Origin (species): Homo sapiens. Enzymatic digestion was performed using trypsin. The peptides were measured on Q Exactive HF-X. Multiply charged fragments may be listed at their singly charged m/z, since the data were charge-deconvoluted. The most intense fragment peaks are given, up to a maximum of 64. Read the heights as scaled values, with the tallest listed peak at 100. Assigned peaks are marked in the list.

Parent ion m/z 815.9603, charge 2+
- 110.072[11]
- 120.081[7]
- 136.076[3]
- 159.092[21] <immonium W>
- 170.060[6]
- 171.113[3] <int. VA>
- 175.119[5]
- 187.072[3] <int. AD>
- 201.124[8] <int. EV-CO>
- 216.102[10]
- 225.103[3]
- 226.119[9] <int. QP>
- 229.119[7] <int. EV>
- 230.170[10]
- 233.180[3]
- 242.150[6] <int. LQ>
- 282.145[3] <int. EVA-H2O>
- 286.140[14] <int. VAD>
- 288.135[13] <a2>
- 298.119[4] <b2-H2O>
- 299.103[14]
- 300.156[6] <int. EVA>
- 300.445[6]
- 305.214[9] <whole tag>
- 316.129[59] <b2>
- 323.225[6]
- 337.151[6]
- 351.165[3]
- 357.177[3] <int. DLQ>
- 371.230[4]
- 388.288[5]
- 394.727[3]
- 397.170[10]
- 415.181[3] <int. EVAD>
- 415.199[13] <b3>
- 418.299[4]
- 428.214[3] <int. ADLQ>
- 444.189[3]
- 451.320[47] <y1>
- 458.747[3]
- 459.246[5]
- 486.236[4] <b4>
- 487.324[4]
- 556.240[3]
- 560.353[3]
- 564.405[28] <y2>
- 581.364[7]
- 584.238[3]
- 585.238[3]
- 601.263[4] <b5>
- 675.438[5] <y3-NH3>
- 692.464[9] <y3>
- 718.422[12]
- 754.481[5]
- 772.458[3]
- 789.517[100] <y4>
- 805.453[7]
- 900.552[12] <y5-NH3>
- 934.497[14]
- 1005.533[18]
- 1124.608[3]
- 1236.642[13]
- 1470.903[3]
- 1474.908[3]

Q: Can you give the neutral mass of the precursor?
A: The value is 1629.906 Da, the product of (m/z − 1.00728) and 2.

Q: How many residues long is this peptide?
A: A total of 11 residues.

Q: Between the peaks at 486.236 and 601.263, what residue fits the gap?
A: The gap is 115.027, which matches aspartate (D), residue mass 115.027.

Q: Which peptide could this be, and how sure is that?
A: WEVADLQPQLK[TMTpro] (high)

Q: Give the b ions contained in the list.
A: b2, b3, b4 and b5.

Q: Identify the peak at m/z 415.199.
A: What appears at m/z 415.199 is b3, namely the first 3 residues (WEV), charge 1+.